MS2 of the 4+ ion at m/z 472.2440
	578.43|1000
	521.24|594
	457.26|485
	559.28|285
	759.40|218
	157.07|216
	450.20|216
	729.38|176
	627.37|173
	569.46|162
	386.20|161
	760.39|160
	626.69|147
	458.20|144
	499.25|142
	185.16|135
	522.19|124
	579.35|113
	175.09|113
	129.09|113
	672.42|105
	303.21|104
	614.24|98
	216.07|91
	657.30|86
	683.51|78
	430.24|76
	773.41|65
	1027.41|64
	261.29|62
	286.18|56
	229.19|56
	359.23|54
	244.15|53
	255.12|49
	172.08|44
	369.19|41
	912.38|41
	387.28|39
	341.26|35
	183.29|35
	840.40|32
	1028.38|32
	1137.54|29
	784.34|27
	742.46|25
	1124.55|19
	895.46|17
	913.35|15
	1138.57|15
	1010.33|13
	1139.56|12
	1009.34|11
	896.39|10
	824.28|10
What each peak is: 175.09 (y1); 303.21 (y2); 450.20 (y3); 521.24 (y4); 261.29 (y4 2+); 559.28 (y9 2+); 729.38 (y12 2+); 244.15 (b2); 657.30 (b6); 578.43 (b10 2+); 626.69 (b11 2+); 683.51 (b12 2+); 157.07 (y1-H2O); 286.18 (y2-NH3); 1137.54 (b10-H2O); 569.46 (b10-H2O 2+); 216.07 (a2); 742.46 (a7); 386.20 (b10 3+ or b7 2+); 522.19 (y4 isotope)
Proposed sequence: KDQGIDLRNDPLAM(ox)QR
Est. probability: 99%
Next best: none
Modified residues: oxidation on M14
Calculated monoisotopic mass: 1884.9476 Da
Precursor mass error: -0.4 ppm
Share of listed intensity explained: 58%
Backbone bonds with an ion: 10 of 15
Measured neutral mass: 1884.947 Da
Residues the ladder does not order: K1-D2, Q3-G4, I5-D6, R8-D10

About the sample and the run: Digestion enzyme: trypsin. For these measurements the instrument was Orbitrap Fusion and fragmentation was done by HCD. Fragment tolerance: 0.5 m/z.